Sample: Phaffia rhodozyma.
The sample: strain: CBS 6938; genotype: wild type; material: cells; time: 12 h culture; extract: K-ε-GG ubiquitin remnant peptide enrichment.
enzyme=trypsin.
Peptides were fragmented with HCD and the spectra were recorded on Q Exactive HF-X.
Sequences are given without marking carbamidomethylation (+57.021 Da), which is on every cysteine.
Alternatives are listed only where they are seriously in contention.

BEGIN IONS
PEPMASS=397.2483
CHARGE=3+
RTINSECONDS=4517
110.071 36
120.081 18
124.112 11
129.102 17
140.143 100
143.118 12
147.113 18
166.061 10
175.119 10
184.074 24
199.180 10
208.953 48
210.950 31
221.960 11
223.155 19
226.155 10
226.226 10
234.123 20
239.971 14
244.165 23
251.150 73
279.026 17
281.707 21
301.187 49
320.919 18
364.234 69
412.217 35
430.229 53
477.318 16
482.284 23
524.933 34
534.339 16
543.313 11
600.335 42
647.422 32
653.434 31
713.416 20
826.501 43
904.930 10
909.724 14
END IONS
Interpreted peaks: 110.071 = H immonium, 129.102 = y1-18, 147.113 = y1, 199.180 = a2, 223.155 = internal LH-28, 226.155 = y2-18, 244.165 = y2, 251.150 = internal LH, 301.187 = y3, 364.234 = b3, 412.217 = y4-18, 430.229 = y4, 477.318 = b4, 482.284 = y9^2+, 543.313 = y5, 600.335 = y6, 647.422 = b6, 713.416 = y7, 826.501 = y8
Top hit: ILHLLGIEGPK [99%]
Mods: none; Chemical formula: C56H96N14O14; Error: +0.0 ppm; Bonds covered: 9 of 10; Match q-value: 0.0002; Source protein: Coatomer subunit gamma (A0A0F7SHC2); Species: Phaffia rhodozyma; Order not fixed by the main ion series: none